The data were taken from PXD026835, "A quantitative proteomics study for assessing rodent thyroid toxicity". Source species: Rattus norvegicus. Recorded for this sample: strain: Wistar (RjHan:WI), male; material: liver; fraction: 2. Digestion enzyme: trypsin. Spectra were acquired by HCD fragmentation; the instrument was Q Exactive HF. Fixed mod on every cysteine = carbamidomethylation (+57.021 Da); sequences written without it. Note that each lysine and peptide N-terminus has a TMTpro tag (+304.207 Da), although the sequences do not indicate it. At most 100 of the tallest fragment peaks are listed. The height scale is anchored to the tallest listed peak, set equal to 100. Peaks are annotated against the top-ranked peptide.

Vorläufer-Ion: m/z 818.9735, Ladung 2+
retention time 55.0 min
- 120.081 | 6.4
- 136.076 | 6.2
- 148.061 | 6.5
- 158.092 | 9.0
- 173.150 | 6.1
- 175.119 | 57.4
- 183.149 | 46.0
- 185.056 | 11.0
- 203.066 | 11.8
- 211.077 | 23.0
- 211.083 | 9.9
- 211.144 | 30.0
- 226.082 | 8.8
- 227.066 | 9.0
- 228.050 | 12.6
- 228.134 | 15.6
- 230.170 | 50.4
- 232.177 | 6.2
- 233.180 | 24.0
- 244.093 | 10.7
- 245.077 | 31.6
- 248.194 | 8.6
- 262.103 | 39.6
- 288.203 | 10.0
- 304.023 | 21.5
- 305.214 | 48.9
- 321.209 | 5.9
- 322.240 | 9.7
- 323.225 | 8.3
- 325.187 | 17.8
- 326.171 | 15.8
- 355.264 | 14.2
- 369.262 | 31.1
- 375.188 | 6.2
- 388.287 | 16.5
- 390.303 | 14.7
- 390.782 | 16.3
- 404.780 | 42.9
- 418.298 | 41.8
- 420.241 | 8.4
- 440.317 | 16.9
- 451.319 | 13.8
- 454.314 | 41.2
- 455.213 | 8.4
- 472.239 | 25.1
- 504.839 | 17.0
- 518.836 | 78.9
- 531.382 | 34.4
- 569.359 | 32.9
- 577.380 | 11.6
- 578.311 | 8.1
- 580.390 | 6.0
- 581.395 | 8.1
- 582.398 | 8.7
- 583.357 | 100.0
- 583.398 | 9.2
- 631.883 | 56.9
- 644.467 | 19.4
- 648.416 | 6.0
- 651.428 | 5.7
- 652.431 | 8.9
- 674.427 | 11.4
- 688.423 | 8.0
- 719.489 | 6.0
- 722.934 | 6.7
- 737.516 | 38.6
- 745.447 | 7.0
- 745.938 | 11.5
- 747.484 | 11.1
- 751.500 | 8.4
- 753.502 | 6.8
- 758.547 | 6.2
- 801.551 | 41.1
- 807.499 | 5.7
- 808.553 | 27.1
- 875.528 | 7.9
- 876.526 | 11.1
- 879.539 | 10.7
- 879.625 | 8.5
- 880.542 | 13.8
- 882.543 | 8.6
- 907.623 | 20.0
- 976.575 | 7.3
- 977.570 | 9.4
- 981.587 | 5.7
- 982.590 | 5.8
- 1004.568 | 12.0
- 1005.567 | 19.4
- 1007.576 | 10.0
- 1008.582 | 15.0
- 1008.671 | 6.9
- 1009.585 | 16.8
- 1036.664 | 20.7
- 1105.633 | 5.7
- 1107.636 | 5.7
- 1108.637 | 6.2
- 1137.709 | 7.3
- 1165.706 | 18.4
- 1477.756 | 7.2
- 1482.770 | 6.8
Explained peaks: 148.061 [y1 +E]; 262.103 [y2 +N]; 375.188 [y3 +L]; 472.239 [y4 +P]; 737.516 [b1 +K]; 808.553 [b2 +A]; 907.623 [b3 +V]; 1036.664 [b4 +E]; 518.836 [b4²⁺]; 1165.706 [b5 +E]; 583.357 [b5²⁺]; 631.883 [b6²⁺ +P]; 688.423 [b7²⁺ +L]; 745.447 [b8²⁺ +N]; 244.093 [y2-H2O]; 245.077 [y2-NH3]; 455.213 [y4-NH3]; 879.625 [a3]; 1008.671 [a4]; 1137.709 [a5]; 325.187 [int PLN]; 305.214 [tag ion]
ID: KAVEEPLNE
Assignment confidence: 99%
Other contenders: none in contention
PTMs: only the fixed ones | Theoretical neutral mass: 1635.9329 Da | Explained intensity: 34% | Cleavages seen: 8 of 8 | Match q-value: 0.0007 | Source protein: Leukocyte surface antigen CD47 (Cd47, A0A8L2R5X3) | Residues: 340-348 | Observed mass: 1635.932 Da | Order taken from the database: none